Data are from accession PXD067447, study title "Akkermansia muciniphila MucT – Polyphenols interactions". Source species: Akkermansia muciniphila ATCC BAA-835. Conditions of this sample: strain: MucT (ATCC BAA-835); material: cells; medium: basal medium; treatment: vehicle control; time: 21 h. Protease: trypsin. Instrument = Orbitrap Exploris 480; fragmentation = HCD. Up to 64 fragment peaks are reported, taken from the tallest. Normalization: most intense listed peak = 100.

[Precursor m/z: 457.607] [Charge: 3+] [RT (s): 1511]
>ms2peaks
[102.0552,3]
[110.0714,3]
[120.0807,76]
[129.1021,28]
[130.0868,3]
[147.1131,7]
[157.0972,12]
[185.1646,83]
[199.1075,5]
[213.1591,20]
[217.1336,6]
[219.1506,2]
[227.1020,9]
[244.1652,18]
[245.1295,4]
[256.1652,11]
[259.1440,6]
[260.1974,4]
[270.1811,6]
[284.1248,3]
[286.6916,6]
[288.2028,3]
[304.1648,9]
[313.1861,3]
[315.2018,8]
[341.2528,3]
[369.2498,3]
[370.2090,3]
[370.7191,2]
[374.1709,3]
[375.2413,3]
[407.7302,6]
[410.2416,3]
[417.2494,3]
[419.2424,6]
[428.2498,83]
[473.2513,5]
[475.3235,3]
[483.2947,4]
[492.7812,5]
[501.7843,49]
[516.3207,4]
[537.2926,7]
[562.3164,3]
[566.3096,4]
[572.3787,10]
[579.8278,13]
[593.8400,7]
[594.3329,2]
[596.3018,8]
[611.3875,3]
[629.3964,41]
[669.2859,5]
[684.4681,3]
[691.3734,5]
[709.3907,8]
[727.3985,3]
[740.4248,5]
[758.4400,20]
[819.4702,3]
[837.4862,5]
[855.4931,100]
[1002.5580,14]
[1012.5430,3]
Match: LVGVFPEGPSKLK (near certain, 99%)
Modified residues: none
Theoretical neutral mass: 1369.7969 Da
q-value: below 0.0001
Protein: HNH Cas9-type domain-containing protein (Amuc_2010, B2UP49)
Location: 963-975
Organism: Akkermansia muciniphila
What each peak is: 855.4931 [y8+] | 185.1646 [a2+] | 428.2498 [y8++] | 120.0807 [imm. F] | 501.7843 [y9++] | 629.3964 [y6+] | 129.1021 [y1-H2O+] | 758.4400 [y7+] | 213.1591 [b2+] | 1002.5580 [y9+] | 579.8278 [y11++] | 157.0972 [int VG] | 256.1652 [int VGV] | 572.3787 [y5+] | 304.1648 [int GVF] | 227.1020 [int PE] | 315.2018 [y6++] | 596.3018 [int PEGPSK] | 147.1131 [y1+] | 270.1811 [b3+] | 419.2424 [y8-H2O++] | 217.1336 [int FP-CO] | 286.6916 [y5++] | 199.1075 [int PE-CO] | 740.4248 [y7-H2O+] | 837.4862 [y8-H2O+] | 492.7812 [y9-H2O++] | 260.1974 [y2+] | 245.1295 [int FP] | 516.3207 [b5+] | 374.1709 [int FPE] | 102.0552 [imm. E] | 284.1248 [int PEG] | 611.3875 [y6-H2O+] | 369.2498 [b4+] | 475.3235 [y4+] | 313.1861 [int PSK] | 341.2528 [a4+] | 370.2090 [int GPSK] | 130.0868 [y1-NH3+] | 370.7191 [y7-H2O++]